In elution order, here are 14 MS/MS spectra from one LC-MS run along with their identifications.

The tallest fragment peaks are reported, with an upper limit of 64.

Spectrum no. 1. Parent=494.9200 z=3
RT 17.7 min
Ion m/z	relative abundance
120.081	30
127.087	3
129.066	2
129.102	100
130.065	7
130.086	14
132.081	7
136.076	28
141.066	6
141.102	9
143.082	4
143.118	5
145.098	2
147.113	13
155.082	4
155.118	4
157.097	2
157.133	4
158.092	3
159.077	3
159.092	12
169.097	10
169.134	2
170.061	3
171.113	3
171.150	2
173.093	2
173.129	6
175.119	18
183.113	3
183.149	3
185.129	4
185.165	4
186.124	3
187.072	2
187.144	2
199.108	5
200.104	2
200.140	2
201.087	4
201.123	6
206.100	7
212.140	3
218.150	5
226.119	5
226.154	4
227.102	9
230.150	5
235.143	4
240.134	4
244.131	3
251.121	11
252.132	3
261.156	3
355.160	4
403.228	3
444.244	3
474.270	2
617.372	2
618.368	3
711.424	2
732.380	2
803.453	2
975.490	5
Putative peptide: MFKTPEQFAAANK, probability 90%
Share of listed intensity explained: 41%; Backbone bonds with an ion: 5 of 12; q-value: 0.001
Marked peaks: y1 at 147.113, y2 at 261.156, y4 at 403.228, y5 at 474.270, y9 at 975.490, y1-H2O at 129.102, y1-NH3 at 130.086, y2-NH3 at 244.131, a2 at 251.121, imm(F) at 120.081

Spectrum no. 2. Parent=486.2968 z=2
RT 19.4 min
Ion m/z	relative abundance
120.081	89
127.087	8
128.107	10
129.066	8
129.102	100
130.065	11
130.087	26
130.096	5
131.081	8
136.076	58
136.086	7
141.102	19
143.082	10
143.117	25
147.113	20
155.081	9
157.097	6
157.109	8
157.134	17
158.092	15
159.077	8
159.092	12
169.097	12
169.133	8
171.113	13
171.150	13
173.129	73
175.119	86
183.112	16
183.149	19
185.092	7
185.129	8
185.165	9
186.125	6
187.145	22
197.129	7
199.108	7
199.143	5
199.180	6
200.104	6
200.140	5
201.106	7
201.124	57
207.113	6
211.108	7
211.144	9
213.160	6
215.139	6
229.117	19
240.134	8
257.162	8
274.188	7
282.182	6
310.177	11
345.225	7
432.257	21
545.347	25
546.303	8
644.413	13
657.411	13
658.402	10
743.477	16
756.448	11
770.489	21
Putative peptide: EVVVLSAVR, probability 99%
Share of listed intensity explained: 27%; Backbone bonds with an ion: 7 of 8; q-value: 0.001
Marked peaks: y1 at 175.119, y2 at 274.188, y3 at 345.225, y4 at 432.257, y5 at 545.347, y6 at 644.413, y7 at 743.477, b2 at 229.117, y1-H2O at 157.109, y1-NH3 at 158.092, y2-NH3 at 257.162, b2-H2O at 211.108, b3-H2O at 310.177, a2 at 201.124

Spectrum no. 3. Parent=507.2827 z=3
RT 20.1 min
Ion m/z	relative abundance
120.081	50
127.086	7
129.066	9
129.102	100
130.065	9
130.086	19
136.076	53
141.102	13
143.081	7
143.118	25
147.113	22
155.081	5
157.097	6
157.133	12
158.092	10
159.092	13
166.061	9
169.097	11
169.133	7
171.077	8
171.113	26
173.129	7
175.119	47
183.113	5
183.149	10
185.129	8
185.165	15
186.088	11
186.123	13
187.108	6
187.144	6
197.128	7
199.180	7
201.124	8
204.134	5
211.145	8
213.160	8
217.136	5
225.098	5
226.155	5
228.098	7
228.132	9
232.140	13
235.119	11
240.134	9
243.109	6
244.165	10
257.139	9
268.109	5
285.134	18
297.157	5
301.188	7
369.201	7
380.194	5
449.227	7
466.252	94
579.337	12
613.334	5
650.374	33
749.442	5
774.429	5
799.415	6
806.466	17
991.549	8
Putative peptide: LGSTGLGQGVAIPHGR, probability 99%
Share of listed intensity explained: 36%; Backbone bonds with an ion: 10 of 15; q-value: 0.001
Marked peaks: y1 at 175.119, y2 at 232.140, y3 at 369.201, y4 at 466.252, y5 at 579.337, y6 at 650.374, y7 at 749.442, y8 at 806.466, y10 at 991.549, b2 at 171.113, y1-NH3 at 158.092, y4-NH3 at 449.227, b3-H2O at 240.134, a2 at 143.118, internal GLG at 228.132, internal GQG at 243.109

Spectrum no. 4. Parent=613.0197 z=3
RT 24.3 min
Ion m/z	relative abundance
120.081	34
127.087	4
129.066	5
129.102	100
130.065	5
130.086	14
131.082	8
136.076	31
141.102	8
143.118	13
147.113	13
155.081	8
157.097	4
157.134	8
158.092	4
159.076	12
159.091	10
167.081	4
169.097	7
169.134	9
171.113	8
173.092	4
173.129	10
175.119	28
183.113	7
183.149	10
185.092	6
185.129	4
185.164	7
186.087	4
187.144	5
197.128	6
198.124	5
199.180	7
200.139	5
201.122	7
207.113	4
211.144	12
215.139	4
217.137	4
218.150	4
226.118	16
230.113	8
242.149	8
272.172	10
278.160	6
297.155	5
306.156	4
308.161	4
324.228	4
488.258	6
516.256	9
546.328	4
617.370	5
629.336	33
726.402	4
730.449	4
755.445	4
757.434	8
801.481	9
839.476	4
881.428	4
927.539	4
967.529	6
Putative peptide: [-17.0265]-QVPAHPLLAGIKPQTQR, probability 99%
Share of listed intensity explained: 19%; Backbone bonds with an ion: 9 of 16; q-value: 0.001
Marked peaks: y1 at 175.119, y5 at 629.336, y6 at 757.434, y8 at 927.539, b3 at 308.161, b5 at 516.256, b7 at 726.402, b8 at 839.476, b10 at 967.529, y1-NH3 at 158.092, a2 at 183.113, a5 at 488.258

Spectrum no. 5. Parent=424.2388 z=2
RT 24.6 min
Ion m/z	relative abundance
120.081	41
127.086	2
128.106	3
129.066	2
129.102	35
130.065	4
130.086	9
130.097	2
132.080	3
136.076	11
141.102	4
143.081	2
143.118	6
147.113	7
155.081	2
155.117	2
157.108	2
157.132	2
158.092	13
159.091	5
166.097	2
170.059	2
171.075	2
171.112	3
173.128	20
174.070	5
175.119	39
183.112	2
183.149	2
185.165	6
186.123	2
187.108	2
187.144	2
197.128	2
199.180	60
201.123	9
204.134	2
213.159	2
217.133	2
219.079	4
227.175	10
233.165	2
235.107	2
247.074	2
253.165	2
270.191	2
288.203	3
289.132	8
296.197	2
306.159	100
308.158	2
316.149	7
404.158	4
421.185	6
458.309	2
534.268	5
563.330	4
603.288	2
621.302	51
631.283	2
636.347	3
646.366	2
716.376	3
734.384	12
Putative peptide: LLSLDMR, probability 95%
Share of listed intensity explained: 64%; Backbone bonds with an ion: 6 of 6; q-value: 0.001
Marked peaks: y1 at 175.119, y2 at 306.159, y3 at 421.185, y4 at 534.268, y5 at 621.302, y6 at 734.384, b2 at 227.175, y1-H2O at 157.108, y1-NH3 at 158.092, y2-NH3 at 289.132, y3-NH3 at 404.158, y5-H2O at 603.288, y6-H2O at 716.376, b3-H2O at 296.197, a2 at 199.180, internal LS-CO at 173.128, internal LS-H2O at 183.112, internal LS at 201.123, internal DM-CO at 219.079, internal DM at 247.074, internal SLD at 316.149

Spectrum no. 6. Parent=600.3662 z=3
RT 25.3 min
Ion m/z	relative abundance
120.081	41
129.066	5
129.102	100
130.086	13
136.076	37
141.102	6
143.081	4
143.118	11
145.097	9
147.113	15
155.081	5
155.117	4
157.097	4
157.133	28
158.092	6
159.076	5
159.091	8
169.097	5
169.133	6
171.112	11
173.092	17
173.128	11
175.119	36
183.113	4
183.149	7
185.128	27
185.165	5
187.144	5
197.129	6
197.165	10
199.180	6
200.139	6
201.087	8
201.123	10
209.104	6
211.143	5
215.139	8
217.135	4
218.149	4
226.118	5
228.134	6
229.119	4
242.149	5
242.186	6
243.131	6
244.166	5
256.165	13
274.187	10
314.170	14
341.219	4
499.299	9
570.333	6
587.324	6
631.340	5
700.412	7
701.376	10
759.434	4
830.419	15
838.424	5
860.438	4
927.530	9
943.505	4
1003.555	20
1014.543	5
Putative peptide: KIEAIIKPFKLDEVR, probability 90%
Share of listed intensity explained: 19%; Backbone bonds with an ion: 6 of 14; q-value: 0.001
Marked peaks: y1 at 175.119, y2 at 274.187, y5 at 631.340, y6 at 759.434, y8 at 1003.555, b2 at 242.186, y1-NH3 at 158.092, imm(F) at 120.081

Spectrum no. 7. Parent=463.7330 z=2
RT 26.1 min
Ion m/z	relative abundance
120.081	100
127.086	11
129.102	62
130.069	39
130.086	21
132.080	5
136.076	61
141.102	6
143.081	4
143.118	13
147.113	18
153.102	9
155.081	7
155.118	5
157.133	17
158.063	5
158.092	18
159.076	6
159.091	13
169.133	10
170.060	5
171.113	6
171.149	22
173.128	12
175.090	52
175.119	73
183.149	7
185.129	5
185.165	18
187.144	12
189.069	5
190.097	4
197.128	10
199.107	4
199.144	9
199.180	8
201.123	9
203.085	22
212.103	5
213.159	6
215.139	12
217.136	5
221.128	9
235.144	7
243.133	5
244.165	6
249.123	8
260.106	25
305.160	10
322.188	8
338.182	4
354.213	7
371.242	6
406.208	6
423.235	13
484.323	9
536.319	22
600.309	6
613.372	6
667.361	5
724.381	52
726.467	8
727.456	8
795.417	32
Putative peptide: MAGMLTFR, probability 99%
Share of listed intensity explained: 49%; Backbone bonds with an ion: 7 of 7; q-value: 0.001
Marked peaks: y1 at 175.119, y2 at 322.188, y3 at 423.235, y4 at 536.319, y5 at 667.361, y6 at 724.381, y7 at 795.417, b2 at 203.085, b3 at 260.106, y1-NH3 at 158.092, y2-NH3 at 305.160, y3-NH3 at 406.208, a2 at 175.090, internal LT-CO at 187.144, internal GM at 189.069, internal LT-H2O at 197.128, internal LT at 215.139, internal TF-CO at 221.128, internal TF at 249.123, imm(F) at 120.081

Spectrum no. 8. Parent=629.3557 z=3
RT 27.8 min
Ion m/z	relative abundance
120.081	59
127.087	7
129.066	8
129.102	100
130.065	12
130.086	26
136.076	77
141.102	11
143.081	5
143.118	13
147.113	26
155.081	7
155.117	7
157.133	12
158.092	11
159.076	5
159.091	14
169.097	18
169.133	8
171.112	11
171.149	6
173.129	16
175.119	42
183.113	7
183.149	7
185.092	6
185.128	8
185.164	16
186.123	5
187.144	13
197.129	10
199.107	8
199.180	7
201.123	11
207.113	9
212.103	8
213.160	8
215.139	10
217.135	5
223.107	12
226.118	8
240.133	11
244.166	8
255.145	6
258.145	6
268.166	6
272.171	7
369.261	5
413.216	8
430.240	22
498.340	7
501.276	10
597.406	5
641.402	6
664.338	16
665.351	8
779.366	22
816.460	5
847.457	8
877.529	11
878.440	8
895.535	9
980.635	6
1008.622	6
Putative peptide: VIRPGGTLTIVDYAPASR, probability 99%
Share of listed intensity explained: 34%; Backbone bonds with an ion: 9 of 17; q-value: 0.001
Marked peaks: y1 at 175.119, y4 at 430.240, y5 at 501.276, y6 at 664.338, y7 at 779.366, y8 at 878.440, b2 at 213.160, b3 at 369.261, b9 at 895.535, b10 at 1008.622, y1-NH3 at 158.092, y4-NH3 at 413.216, y4-NH3²⁺ at 207.113, b9-H2O at 877.529, a2 at 185.164, internal PGG at 212.103, internal APA at 240.133, imm(Y) at 136.076

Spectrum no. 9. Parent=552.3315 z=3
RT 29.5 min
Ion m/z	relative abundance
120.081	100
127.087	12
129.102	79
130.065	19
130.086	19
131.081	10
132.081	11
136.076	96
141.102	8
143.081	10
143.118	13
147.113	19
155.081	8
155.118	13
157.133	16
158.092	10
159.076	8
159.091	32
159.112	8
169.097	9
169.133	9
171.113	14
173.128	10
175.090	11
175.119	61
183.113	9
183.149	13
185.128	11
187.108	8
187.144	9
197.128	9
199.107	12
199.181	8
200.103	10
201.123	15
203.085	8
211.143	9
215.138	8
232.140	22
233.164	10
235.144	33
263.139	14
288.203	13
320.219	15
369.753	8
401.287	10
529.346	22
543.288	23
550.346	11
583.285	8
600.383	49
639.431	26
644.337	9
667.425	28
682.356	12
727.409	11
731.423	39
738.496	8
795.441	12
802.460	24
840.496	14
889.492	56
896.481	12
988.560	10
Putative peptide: KRVPSVVSAMAQIIR, probability 99%
Share of listed intensity explained: 29%; Backbone bonds with an ion: 9 of 14; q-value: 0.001
Marked peaks: y1 at 175.119, y2 at 288.203, y3 at 401.287, y4 at 529.346, y5 at 600.383, y6 at 731.423, y7 at 802.460, y8 at 889.492, y9 at 988.560, b6 at 667.425, y1-NH3 at 158.092, b5-H2O at 550.346, a6 at 639.431

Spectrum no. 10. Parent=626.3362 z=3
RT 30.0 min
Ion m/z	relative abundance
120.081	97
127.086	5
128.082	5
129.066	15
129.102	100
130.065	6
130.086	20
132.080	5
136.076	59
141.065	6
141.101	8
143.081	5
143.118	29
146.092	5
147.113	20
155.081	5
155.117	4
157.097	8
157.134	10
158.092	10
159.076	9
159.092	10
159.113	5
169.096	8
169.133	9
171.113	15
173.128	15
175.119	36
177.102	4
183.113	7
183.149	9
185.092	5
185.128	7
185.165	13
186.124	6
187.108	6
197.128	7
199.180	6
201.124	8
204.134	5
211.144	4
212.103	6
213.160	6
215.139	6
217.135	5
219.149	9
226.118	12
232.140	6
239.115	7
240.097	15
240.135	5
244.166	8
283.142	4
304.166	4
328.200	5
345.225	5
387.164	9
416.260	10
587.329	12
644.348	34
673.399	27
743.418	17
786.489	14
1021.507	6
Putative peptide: METFKADVVIVGGGGAGLR, probability 90%
Share of listed intensity explained: 27%; Backbone bonds with an ion: 7 of 18; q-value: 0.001
Marked peaks: y1 at 175.119, y3 at 345.225, y4 at 416.260, y7 at 587.329, y8 at 644.348, y9 at 743.418, b9 at 1021.507, y1-NH3 at 158.092, y3-NH3 at 328.200, imm(F) at 120.081

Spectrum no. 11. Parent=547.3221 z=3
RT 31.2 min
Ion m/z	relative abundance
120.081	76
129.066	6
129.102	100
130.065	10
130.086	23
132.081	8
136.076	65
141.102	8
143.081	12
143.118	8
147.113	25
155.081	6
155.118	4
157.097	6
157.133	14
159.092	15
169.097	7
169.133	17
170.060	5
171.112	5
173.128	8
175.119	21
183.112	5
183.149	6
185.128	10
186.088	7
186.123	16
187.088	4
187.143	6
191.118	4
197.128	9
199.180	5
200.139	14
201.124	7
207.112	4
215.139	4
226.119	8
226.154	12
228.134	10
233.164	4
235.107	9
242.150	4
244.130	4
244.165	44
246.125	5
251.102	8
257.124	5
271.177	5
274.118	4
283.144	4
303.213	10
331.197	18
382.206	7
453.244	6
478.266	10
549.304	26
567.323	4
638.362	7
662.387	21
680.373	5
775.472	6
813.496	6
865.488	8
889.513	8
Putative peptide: GKPVGQALNILAFSPK, probability 99%
Share of listed intensity explained: 54%; Backbone bonds with an ion: 11 of 15; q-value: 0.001
Marked peaks: y1 at 147.113, y2 at 244.165, y3 at 331.197, y4 at 478.266, y5 at 549.304, y6 at 662.387, y7 at 775.472, y8 at 889.513, b2 at 186.123, b6 at 567.323, b7 at 638.362, b9 at 865.488, y1-H2O at 129.102, y1-NH3 at 130.086, y2-H2O at 226.154, y3-H2O²⁺ at 157.097, b2-NH3 at 169.097, b4-NH3²⁺ at 183.112, internal GQA at 257.124, internal PVGQ at 382.206, internal PVGQA at 453.244, imm(F) at 120.081

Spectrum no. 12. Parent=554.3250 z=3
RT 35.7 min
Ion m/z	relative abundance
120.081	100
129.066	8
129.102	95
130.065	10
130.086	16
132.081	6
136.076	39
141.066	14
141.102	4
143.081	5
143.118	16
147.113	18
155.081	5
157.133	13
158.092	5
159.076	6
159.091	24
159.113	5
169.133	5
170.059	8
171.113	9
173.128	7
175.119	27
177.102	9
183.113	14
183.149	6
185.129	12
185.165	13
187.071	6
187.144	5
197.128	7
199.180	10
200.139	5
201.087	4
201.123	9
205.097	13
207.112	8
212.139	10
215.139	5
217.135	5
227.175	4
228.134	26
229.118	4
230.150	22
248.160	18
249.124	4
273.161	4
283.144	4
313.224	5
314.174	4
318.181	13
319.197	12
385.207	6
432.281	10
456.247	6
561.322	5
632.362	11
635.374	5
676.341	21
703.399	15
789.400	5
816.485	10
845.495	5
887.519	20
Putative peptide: AGVIGFTKALAAELATK, probability 99%
Share of listed intensity explained: 51%; Backbone bonds with an ion: 11 of 16; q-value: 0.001
Marked peaks: y1 at 147.113, y2 at 248.160, y3 at 319.197, y4 at 432.281, y5 at 561.322, y6 at 632.362, y7 at 703.399, y8 at 816.485, y9 at 887.519, b2 at 129.066, b3 at 228.134, b9 at 845.495, y1-H2O at 129.102, y1-NH3 at 130.086, y2-H2O at 230.150, a3 at 200.139, internal KAL at 313.224, internal IGF at 318.181, internal LAAE at 385.207, imm(F) at 120.081

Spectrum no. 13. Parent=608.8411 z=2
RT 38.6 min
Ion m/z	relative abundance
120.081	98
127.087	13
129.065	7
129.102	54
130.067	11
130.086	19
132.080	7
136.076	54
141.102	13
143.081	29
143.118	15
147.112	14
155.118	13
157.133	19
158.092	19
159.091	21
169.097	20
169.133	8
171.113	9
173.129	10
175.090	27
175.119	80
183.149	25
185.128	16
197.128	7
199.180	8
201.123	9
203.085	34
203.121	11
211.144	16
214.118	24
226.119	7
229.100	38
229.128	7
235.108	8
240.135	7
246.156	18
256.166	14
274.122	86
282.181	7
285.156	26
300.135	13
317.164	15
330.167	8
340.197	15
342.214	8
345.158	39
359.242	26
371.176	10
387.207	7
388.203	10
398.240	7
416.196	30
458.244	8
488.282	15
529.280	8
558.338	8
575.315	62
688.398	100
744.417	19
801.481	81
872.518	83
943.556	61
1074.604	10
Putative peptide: AAMAAILSELAR, probability 99%
Share of listed intensity explained: 59%; Backbone bonds with an ion: 10 of 11; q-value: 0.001
Marked peaks: y1 at 175.119, y2 at 246.156, y3 at 359.242, y4 at 488.282, y5 at 575.315, y6 at 688.398, y7 at 801.481, y8 at 872.518, y9 at 943.556, y10 at 1074.604, b2 at 143.081, b3 at 274.122, b4 at 345.158, b5 at 416.196, b6 at 529.280, y1-NH3 at 158.092, y2-NH3 at 229.128, y3-NH3 at 342.214, a4 at 317.164, a5 at 388.203, internal AI-CO at 157.133, internal LS-CO at 173.129, internal AM-CO at 175.090, internal AI at 185.128, internal LS at 201.123, internal AM at 203.085, internal AAI at 256.166, internal LSE at 330.167, internal MAAI at 387.207

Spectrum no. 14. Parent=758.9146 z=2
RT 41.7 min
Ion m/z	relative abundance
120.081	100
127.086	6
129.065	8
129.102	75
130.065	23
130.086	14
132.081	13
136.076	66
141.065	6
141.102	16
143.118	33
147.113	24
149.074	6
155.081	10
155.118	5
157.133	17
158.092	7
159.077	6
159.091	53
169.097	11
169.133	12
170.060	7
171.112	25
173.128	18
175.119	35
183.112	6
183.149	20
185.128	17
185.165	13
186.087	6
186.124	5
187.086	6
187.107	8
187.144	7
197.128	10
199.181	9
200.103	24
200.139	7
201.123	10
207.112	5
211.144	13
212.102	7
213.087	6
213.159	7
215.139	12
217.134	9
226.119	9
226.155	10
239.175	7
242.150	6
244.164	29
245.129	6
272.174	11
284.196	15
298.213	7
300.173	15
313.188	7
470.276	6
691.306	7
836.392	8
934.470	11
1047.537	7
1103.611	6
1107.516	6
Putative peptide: AVLWIVANFGSDPK, probability 90%
Share of listed intensity explained: 41%; Backbone bonds with an ion: 6 of 13; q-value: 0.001
Marked peaks: y1 at 147.113, y2 at 244.164, y9 at 934.470, y10 at 1047.537, b2 at 171.112, b3 at 284.196, b4 at 470.276, y1-H2O at 129.102, y1-NH3 at 130.086, y2-H2O at 226.155, a2 at 143.118, imm(F) at 120.081, imm(W) at 159.091

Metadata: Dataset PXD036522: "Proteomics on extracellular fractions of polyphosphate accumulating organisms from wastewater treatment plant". The sample: organism: polyphosphate accumulating organism enrichment (Ca. Accumulibacter, Dechloromonas); material: extracellular polymeric substances of enrichment biomass; treatment: 13C-acetate labelling; medium: mineral medium with acetate and yeast extract; setting: anaerobic-aerobic sequencing batch reactor, end of aerobic phase; extract: alkaline EPS extraction (0.1 M NaOH, 80 °C). The proteins had been digested by trypsin. Mass spectrometer Q Exactive, fragmentation HCD.